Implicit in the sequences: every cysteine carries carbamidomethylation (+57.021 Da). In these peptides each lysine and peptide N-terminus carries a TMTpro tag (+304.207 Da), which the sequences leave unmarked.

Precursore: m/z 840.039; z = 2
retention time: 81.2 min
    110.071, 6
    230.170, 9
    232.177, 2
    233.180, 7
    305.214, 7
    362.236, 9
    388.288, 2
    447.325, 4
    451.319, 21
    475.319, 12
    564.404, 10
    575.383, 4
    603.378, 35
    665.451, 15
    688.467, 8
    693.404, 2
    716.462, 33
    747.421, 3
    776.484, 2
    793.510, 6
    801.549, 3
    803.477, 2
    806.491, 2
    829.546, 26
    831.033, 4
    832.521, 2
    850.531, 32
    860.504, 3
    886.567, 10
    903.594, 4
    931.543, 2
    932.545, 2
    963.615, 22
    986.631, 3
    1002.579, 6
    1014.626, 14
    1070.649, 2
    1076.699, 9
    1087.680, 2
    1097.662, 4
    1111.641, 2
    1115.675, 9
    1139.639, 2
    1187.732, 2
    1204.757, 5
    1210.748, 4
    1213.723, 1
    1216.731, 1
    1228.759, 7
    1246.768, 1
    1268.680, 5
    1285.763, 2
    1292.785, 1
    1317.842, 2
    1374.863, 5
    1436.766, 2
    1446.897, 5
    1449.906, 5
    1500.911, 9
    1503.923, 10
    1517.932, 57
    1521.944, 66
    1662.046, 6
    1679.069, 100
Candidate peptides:
1. GLQILGQTLK [99%]
Modifications: only the fixed ones | Molecular formula: C64[13C]14H137N15[15N]4O20 | Monoisotopic mass: 1678.0638 Da | Bond coverage: 9 of 9 | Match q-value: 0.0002 | Precursor neutral mass: 1678.063 Da
Marked peaks:
    110.071, 6 "unassigned"
    230.170, 9 "unassigned"
    232.177, 2 "unassigned"
    233.180, 7 "unassigned"
    305.214, 7 "tag ion"
    362.236, 9 "b(1)"
    388.288, 2 "unassigned"
    447.325, 4 "a(2)"
    451.319, 21 "y(1)"
    475.319, 12 "b(2)"
    564.404, 10 "y(2)"
    575.383, 4 "a(3)"
    603.378, 35 "b(3)"
    665.451, 15 "y(3)"
    688.467, 8 "a(4)"
    693.404, 2 "unassigned"
    716.462, 33 "b(4)"
    747.421, 3 "unassigned"
    776.484, 2 "y(4)-NH3"
    793.510, 6 "y(4)"
    801.549, 3 "a(5)"
    803.477, 2 "unassigned"
    806.491, 2 "unassigned"
    829.546, 26 "b(5)"
    831.033, 4 "prec-H2O^2"
    832.521, 2 "y(5)-H2O"
    850.531, 32 "y(5)"
    860.504, 3 "unassigned"
    886.567, 10 "b(6)"
    903.594, 4 "unassigned"
    931.543, 2 "unassigned"
    932.545, 2 "unassigned"
    963.615, 22 "y(6)"
    986.631, 3 "a(7)"
    1002.579, 6 "unassigned"
    1014.626, 14 "b(7)"
    1070.649, 2 "unassigned"
    1076.699, 9 "y(7)"
    1087.680, 2 "a(8)"
    1097.662, 4 "b(8)-H2O"
    1111.641, 2 "unassigned"
    1115.675, 9 "b(8)"
    1139.639, 2 "unassigned"
    1187.732, 2 "y(8)-NH3"
    1204.757, 5 "y(8)"
    1210.748, 4 "b(9)-H2O"
    1213.723, 1 "unassigned"
    1216.731, 1 "unassigned"
    1228.759, 7 "b(9)"
    1246.768, 1 "unassigned"
    1268.680, 5 "unassigned"
    1285.763, 2 "unassigned"
    1292.785, 1 "unassigned"
    1317.842, 2 "y(9)"
    1374.863, 5 "unassigned"
    1436.766, 2 "unassigned"
    1446.897, 5 "unassigned"
    1449.906, 5 "unassigned"
    1500.911, 9 "unassigned"
    1503.923, 10 "unassigned"
    1517.932, 57 "unassigned"
    1521.944, 66 "unassigned"
    1662.046, 6 "unassigned"
    1679.069, 100 "prec"

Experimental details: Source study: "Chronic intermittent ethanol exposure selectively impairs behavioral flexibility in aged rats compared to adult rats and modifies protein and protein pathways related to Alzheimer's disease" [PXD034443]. The sample under study is from Rattus norvegicus. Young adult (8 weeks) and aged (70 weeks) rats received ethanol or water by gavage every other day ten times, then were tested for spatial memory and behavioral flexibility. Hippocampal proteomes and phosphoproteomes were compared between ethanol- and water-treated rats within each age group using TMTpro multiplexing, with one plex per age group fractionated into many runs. Experimental condition: material: hippocampus; time: aged (70 weeks old at start); tmt mix: ethanol gavage and water gavage rats; fraction: 21. Enzymatic digestion was performed using trypsin. Tandem mass spectra were obtained on Q Exactive HF.